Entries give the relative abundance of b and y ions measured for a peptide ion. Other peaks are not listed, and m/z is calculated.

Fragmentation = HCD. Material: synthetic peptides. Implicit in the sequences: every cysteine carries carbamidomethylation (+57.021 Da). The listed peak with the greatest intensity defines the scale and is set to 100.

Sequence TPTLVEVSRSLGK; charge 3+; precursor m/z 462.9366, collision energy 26
147.113 : 5.86 <y1>
199.108 : 31.21 <b2>
204.134 : 4.26 <y2>
280.679 : 0.53 <y5(2+)>
300.155 : 3.15 <b3>
317.218 : 0.47 <y3>
324.195 : 1.82 <y6(2+)>
373.730 : 8.03 <y7(2+)>
404.250 : 1.05 <y4>
413.239 : 3.73 <b4>
438.251 : 13.78 <y8(2+)>
487.785 : 53.22 <y9(2+)>
492.280 : 0.51 <b9(2+)>
512.308 : 1.70 <b5>
535.796 : 1.50 <b10(2+)>
544.327 : 35.47 <y10(2+)>
560.352 : 0.93 <y5>
592.338 : 0.59 <b11(2+)>
594.851 : 100.00 <y11(2+)>
620.848 : 3.01 <b12(2+)>
641.350 : 4.97 <b6>
643.377 : 32.15 <y12(2+)>
647.383 : 4.05 <y6>
746.452 : 3.65 <y7>
875.495 : 5.18 <y8>
974.563 : 3.84 <y9>
1087.647 : 0.37 <y10>

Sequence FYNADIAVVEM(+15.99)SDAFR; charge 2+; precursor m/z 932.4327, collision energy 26
175.119 : 7.07 <y1>
311.139 : 16.74 <b2>
322.187 : 4.70 <y2>
393.224 : 9.31 <y3>
425.182 : 25.00 <b3>
496.219 : 13.22 <b4>
508.251 : 5.02 <y4>
595.283 : 10.95 <y5>
611.246 : 33.79 <b5>
724.330 : 19.86 <b6>
742.319 : 16.09 <y6>
795.367 : 18.19 <b7>
871.361 : 58.84 <y7>
894.436 : 16.61 <b8>
970.430 : 85.21 <y8>
993.504 : 6.26 <b9>
1069.498 : 61.62 <y9>
1122.547 : 2.24 <b10>
1140.535 : 100.00 <y10>
1253.620 : 20.29 <y11>
1368.646 : 22.41 <y12>
1439.683 : 9.35 <y13>
1553.726 : 6.98 <y14>

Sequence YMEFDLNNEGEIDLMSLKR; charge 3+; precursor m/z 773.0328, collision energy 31
175.119 : 56.46 <y1>
295.111 : 83.19 <b2>
303.214 : 15.01 <y2>
416.298 : 12.94 <y3>
424.154 : 42.99 <b3>
503.330 : 51.84 <y4>
581.318 : 8.66 <y10(2+)>
634.370 : 50.94 <y5>
645.840 : 9.95 <y11(2+)>
686.249 : 6.53 <b5>
702.861 : 25.32 <y12(2+)>
747.455 : 58.40 <y6>
759.883 : 40.56 <y13(2+)>
816.425 : 24.01 <y14(2+)>
862.482 : 78.86 <y7>
873.938 : 31.84 <y15(2+)>
947.472 : 29.91 <y16(2+)>
975.566 : 58.60 <y8>
1011.994 : 37.01 <y17(2+)>
1077.514 : 6.87 <y18(2+)>
1104.608 : 26.42 <y9>
1161.630 : 100.00 <y10>
1290.672 : 29.95 <y11>
1404.715 : 33.74 <y12>
1518.758 : 18.44 <y13>

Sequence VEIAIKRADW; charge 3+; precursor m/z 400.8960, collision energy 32
205.097 : 20.25 <y1>
229.118 : 21.69 <b2>
320.124 : 3.89 <y2>
338.182 : 5.42 <y5(2+)>
394.724 : 23.12 <y6(2+)>
430.243 : 57.37 <y7(2+)>
486.785 : 31.27 <y8(2+)>
547.262 : 20.96 <y4>
551.306 : 23.60 <y9(2+)>
675.357 : 77.15 <y5>
788.441 : 54.93 <y6>
859.478 : 100.00 <y7>

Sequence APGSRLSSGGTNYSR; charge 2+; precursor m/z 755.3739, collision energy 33
169.097 : 22.25 <b2>
175.119 : 93.26 <y1>
262.151 : 29.35 <y2>
313.151 : 14.34 <b4>
469.252 : 36.01 <b5>
543.270 : 15.17 <b12(2+)>
624.802 : 13.96 <b13(2+)>
668.318 : 21.55 <b14(2+)>
671.329 : 31.98 <y13(2+)>
697.326 : 15.52 <y6>
719.855 : 29.35 <y14(2+)>
754.348 : 26.61 <y7>
813.421 : 13.88 <b9>
841.380 : 44.82 <y8>
928.412 : 92.29 <y9>
1041.496 : 100.00 <y10>
1085.533 : 41.02 <b12>
1248.597 : 29.05 <b13>
1335.629 : 39.55 <b14>

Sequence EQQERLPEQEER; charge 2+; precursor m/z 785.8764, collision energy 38
175.119 : 85.50 <y1>
258.108 : 28.81 <b2>
304.162 : 38.21 <y2>
528.775 : 20.25 <y8(2+)>
561.263 : 27.12 <y4>
671.311 : 29.93 <b5>
721.355 : 46.88 <y11(2+)>
784.395 : 17.48 <b6>
787.358 : 100.00 <y6>
900.442 : 32.89 <y7>
1010.490 : 22.95 <b8>
1267.591 : 19.10 <b10>
1396.634 : 15.48 <b11>

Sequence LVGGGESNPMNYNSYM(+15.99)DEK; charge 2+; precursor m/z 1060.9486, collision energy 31
147.113 : 12.34 <y1>
213.160 : 15.86 <b2>
270.181 : 6.90 <b3>
276.155 : 21.28 <y2>
327.203 : 3.25 <b4>
384.224 : 3.81 <b5>
391.182 : 25.85 <y3>
513.267 : 14.06 <b6>
538.218 : 32.52 <y4>
600.299 : 6.77 <b7>
701.281 : 20.28 <y5>
704.281 : 16.63 <y11(2+)>
714.342 : 19.08 <b8>
788.313 : 27.61 <y6>
902.356 : 41.38 <y7>
1065.419 : 30.15 <y8>
1179.462 : 32.86 <y9>
1219.541 : 3.89 <b12>
1310.503 : 11.49 <y10>
1407.556 : 100.00 <y11>
1521.599 : 13.44 <y12>
1608.630 : 13.24 <y13>
1845.742 : 3.96 <b17>
1908.737 : 5.01 <y17>

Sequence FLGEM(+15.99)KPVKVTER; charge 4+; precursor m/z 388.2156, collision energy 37
175.119 : 41.33 <y1>
252.642 : 1.47 <y4(2+)>
261.160 : 4.29 <b2>
304.162 : 10.57 <y2>
316.690 : 7.10 <y5(2+)>
318.181 : 1.19 <b3>
366.224 : 2.24 <y6(2+)>
405.209 : 71.00 <y3>
414.751 : 25.24 <y7(2+)>
430.568 : 0.75 <y11(3+)>
478.798 : 8.36 <y8(2+)>
504.278 : 71.73 <y4>
552.316 : 4.83 <y9(2+)>
616.837 : 0.74 <y10(2+)>
632.373 : 46.68 <y5>
645.348 : 5.68 <y11(2+)>
731.441 : 16.05 <y6>
828.494 : 100.00 <y7>
956.589 : 4.53 <y8>

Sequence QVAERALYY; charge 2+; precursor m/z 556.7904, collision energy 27
182.081 : 61.52 <y1>
228.134 : 12.15 <b2>
328.180 : 2.84 <b6(2+)>
345.145 : 45.14 <y2>
384.722 : 3.55 <b7(2+)>
466.253 : 8.17 <b8(2+)>
584.315 : 2.45 <b5>
655.352 : 3.86 <b6>
685.367 : 7.56 <y5>
768.436 : 24.91 <b7>
814.409 : 9.23 <y6>
885.446 : 100.00 <y7>
931.500 : 15.98 <b8>
984.515 : 8.30 <y8>

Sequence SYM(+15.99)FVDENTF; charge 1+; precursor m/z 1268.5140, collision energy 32
251.103 : 11.83 <b2>
398.138 : 100.00 <b3>
545.206 : 38.43 <b4>
644.275 : 9.00 <b5>
759.302 : 4.18 <b6>
888.344 : 1.80 <b7>

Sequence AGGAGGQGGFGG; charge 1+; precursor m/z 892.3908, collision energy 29
129.066 : 2.33 <b2>
133.061 : 1.67 <y2>
186.087 : 26.34 <b3>
257.124 : 33.57 <b4>
280.129 : 14.65 <y3>
314.146 : 44.19 <b5>
337.151 : 8.19 <y4>
371.167 : 57.62 <b6>
394.172 : 27.83 <y5>
499.226 : 100.00 <b7>
522.231 : 44.63 <y6>
556.247 : 32.50 <b8>
579.252 : 43.53 <y7>
613.269 : 42.29 <b9>
636.274 : 58.06 <y8>
707.311 : 21.03 <y9>
760.337 : 74.37 <b10>
764.332 : 38.72 <y10>
817.359 : 23.22 <b11>
821.354 : 14.37 <y11>

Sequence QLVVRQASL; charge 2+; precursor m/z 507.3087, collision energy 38
132.102 : 21.98 <y1>
219.134 : 14.92 <y2>
242.150 : 10.02 <b2>
290.171 : 1.29 <y3>
341.218 : 3.04 <b3>
418.230 : 1.64 <y4>
441.761 : 13.17 <b8(2+)>
574.331 : 24.40 <y5>
596.388 : 8.11 <b5>
673.399 : 52.93 <y6>
772.468 : 100.00 <y7>
882.516 : 2.07 <b8>
885.552 : 15.05 <y8>